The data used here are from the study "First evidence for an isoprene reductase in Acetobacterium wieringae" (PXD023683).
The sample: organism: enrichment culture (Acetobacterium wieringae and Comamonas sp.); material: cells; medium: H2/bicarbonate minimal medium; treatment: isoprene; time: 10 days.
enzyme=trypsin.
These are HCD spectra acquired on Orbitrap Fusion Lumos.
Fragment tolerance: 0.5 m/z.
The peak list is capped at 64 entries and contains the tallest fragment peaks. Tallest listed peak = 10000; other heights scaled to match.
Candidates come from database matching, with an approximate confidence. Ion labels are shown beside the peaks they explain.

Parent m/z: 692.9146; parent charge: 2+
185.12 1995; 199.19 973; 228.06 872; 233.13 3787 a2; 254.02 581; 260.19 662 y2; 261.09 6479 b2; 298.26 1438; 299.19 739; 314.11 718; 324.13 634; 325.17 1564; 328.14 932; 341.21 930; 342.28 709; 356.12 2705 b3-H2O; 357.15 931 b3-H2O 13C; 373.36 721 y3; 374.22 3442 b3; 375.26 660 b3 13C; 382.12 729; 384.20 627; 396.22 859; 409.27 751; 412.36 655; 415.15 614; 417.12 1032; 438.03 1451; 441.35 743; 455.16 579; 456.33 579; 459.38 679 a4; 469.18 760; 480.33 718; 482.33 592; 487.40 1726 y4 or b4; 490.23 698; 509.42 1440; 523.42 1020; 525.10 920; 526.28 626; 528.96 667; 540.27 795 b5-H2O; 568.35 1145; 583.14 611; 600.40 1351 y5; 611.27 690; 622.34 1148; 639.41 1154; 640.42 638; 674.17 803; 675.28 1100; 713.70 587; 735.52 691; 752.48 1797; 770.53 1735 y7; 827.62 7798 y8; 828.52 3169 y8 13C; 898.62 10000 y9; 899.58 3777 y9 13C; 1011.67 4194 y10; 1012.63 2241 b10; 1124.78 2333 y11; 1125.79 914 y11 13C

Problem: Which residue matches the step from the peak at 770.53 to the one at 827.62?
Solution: A residue mass of 57.02, that of glycine (G), matches the observed gap of 57.09.

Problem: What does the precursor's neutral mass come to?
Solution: In daltons, 1383.815, from (m/z − 1.00728) × 2.

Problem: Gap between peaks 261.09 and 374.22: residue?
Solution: The residue matching the gap of 113.13 is leucine or isoleucine (L/I), residue mass 113.08.

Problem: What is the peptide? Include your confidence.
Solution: EMLLAGGLINLIK, almost certain, 99%

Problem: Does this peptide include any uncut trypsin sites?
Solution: Missed cleavages: none.

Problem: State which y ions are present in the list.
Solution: y2, y3, y5, y7, y8, y9, y10 and y11.

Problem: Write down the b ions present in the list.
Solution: b2, b3 and b10.